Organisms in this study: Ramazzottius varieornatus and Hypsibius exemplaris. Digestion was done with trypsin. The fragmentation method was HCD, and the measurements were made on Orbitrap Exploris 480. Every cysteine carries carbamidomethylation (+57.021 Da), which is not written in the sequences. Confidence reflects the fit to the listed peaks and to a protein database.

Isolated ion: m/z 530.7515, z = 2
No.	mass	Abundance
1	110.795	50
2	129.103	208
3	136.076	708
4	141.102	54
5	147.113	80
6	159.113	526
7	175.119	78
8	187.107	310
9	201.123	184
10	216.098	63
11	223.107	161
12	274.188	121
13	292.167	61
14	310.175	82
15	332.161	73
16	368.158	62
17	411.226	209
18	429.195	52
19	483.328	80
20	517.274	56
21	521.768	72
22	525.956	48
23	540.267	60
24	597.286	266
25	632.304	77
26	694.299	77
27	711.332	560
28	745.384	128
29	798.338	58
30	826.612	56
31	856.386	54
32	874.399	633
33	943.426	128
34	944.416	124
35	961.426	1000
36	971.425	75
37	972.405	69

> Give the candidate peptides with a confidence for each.
- VSYNGETYK [firm, 99%]

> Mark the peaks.
129.103,y1-H2O
136.076,imm(Y)
147.113,y1
159.113,a2
187.107,b2
292.167,y2-H2O
310.175,y2
332.161,b3-H2O
411.226,y3
540.267,y4
597.286,y5
694.299,y6-NH3
711.332,y6
856.386,y7-H2O
874.399,y7
943.426,y8-H2O
961.426,y8

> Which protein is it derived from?
Chitin-binding type-3 domain-containing protein (RvY_12482-1, A0A1D1VQ39, Ramazzottius varieornatus), residues 195 to 203.

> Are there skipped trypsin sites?
None were missed.